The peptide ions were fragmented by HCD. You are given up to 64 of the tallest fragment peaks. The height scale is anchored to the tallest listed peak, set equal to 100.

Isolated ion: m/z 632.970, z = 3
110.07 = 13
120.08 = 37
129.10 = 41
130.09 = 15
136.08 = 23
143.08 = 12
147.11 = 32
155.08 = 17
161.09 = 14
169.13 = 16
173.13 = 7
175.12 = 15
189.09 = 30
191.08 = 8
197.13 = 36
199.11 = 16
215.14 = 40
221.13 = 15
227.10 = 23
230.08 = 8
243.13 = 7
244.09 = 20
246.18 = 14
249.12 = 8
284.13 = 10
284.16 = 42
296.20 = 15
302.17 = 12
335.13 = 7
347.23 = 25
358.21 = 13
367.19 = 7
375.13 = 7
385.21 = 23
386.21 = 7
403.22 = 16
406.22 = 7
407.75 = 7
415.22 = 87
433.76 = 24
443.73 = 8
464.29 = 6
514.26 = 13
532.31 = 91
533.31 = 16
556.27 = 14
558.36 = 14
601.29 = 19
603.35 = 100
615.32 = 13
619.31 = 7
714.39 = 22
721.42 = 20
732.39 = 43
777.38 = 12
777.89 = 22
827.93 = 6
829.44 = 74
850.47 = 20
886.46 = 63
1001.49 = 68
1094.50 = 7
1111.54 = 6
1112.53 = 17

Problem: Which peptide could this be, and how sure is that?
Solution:
  TSLTFSMQDGPEAGQTVK (confidence 99%)

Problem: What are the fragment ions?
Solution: 120.08 (imm. F); 129.10 (y1-18); 130.09 (y1-17); 147.11 (y1); 155.08 (int. GP); 161.09 (a2); 189.09 (b2); 197.13 (int. LT-18); 199.11 (int. PE-28); 215.14 (int. LT); 221.13 (int. TF-28); 227.10 (int. PE); 244.09 (int. QD); 246.18 (y2); 249.12 (int. TF); 284.16 (b3-18); 302.17 (b3); 347.23 (y3); 375.13 (int. MQD); 385.21 (b4-18); 403.22 (b4); 406.22 (y8-18^2); 415.22 (y8^2); 443.73 (y9^2); 532.31 (y5); 556.27 (y11-18^2); 603.35 (y6); 619.31 (b6-18); 732.39 (y7); 829.44 (y8); 886.46 (y9); 1001.49 (y10); 1111.54 (y11-18); 1112.53 (y11-17)

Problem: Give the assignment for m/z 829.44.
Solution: The ion at m/z 829.44 is y8, corresponding to the last 8 residues (PEAGQTVK), charge 1+.

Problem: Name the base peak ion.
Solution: Peak at m/z 603.35, assigned y6: the last 6 residues (AGQTVK), charge 1+.